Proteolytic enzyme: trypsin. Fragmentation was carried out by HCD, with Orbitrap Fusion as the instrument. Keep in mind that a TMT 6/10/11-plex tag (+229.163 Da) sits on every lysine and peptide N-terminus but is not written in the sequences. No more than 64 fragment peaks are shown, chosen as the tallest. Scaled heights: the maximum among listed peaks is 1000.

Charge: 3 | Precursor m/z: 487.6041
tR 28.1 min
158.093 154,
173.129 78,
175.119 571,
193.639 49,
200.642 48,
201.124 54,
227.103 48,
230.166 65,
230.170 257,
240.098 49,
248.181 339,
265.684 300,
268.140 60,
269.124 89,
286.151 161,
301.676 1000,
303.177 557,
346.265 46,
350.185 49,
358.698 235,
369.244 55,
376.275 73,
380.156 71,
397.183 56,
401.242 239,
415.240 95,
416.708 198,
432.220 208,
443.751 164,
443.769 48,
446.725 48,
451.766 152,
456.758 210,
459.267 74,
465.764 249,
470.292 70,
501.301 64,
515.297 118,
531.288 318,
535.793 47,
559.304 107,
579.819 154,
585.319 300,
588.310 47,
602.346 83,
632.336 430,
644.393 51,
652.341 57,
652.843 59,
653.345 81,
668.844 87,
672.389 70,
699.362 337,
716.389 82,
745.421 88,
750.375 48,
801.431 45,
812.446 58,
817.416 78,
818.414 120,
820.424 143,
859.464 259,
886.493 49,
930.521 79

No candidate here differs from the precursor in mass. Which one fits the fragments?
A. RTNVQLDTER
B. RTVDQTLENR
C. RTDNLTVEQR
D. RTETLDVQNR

Select C (RTDNLTVEQR). Matches among the b and y ions: 2 for A, 7 for B, 17 for C and 2 for D.

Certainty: 99%
Peak annotations: 175.119 [y1+] | 303.177 [y2+] | 432.220 [y3+] | 531.288 [y4+] | 632.336 [y5+] | 745.421 [y6+] | 859.464 [y7+] | 193.639 [b1++] | 602.346 [b3+] | 301.676 [b3++] | 716.389 [b4+] | 358.698 [b4++] | 415.240 [b5++] | 930.521 [b6+] | 465.764 [b6++] | 515.297 [b7++] | 579.819 [b8++] | 158.093 [y1-NH3+] | 286.151 [y2-NH3+] | 470.292 [b2-NH3+] | 585.319 [b3-NH3+] | 699.362 [b4-NH3+] | 350.185 [b4-NH3++] | 812.446 [b5-NH3+] | 456.758 [b6-H2O++] | 173.129 [TV-CO internal] | 201.124 [TV internal] | 230.170 [tag ion]